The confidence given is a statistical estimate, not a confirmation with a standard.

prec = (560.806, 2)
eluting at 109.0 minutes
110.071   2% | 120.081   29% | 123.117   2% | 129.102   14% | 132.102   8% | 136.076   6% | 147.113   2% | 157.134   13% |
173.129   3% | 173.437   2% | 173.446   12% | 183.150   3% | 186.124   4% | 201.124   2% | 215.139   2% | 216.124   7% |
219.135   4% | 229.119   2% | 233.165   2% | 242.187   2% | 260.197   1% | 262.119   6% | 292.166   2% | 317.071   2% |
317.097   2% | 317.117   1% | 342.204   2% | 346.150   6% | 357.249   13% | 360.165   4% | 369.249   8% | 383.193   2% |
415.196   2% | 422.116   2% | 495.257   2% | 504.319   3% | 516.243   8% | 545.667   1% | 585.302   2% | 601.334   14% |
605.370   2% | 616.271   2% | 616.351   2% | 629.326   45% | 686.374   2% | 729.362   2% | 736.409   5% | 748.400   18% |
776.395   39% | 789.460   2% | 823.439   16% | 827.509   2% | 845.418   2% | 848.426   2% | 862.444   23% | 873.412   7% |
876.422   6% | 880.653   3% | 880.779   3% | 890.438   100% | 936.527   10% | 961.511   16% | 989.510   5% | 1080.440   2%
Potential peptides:
  REETLFNVI 99%
Mods: none
Formula: C50H81N13O16
Calculated monoisotopic mass: 1119.5924 Da
Matched intensity: 63%
Bonds covered: 6 of 8
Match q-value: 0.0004
From protein: Inositol 1,4,5-trisphosphate-gated calcium channel ITPR3 (ITPR3, Q14573)
Order not shown by the fragments: R1-E3
Ion assignments:
Imm-F: 120.081
y1: 132.102
int. TL: 215.139
int. FN: 262.119
b3: 415.196
b8^2+: 495.257
b4: 516.243
a5: 601.334
y5: 605.370
b5: 629.326
a6: 748.400
b6: 776.395
a7: 862.444
b7-NH3: 873.412
b7: 890.438
a8: 961.511
b8: 989.510

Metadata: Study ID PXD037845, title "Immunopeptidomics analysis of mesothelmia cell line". Sample origin: Homo sapiens. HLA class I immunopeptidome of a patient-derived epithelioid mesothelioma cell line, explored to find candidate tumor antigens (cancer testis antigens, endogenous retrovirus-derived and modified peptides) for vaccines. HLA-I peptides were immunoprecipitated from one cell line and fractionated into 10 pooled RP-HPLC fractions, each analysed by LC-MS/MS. Note that the peptides were measured with no protease digestion. MS/MS acquired on Orbitrap Fusion.